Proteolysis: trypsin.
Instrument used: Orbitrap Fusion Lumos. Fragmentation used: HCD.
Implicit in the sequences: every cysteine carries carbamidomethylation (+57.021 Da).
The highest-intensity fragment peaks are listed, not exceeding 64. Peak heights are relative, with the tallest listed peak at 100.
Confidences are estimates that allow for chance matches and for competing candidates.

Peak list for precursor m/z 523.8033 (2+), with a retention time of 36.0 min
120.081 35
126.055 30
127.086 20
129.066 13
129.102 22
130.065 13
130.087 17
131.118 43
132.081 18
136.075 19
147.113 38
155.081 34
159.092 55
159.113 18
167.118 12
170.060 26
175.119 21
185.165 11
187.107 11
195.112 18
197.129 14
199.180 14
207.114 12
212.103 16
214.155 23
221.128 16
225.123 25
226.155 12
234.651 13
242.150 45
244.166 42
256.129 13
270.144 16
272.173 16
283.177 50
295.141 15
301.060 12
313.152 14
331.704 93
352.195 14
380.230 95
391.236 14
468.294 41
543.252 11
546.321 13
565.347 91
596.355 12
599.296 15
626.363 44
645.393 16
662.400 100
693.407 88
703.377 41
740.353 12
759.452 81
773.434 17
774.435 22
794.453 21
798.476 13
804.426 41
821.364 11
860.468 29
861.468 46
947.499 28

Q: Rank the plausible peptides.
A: SSLPPPPPVR
Confidence: 99%

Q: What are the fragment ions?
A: {"175.119": "y1", "270.144": "b3-H2O", "283.177": "y5(2+)", "331.704": "y6(2+)", "380.230": "y7(2+)", "391.236": "internal PPPV", "468.294": "y4", "565.347": "y5", "662.400": "y6", "759.452": "y7"}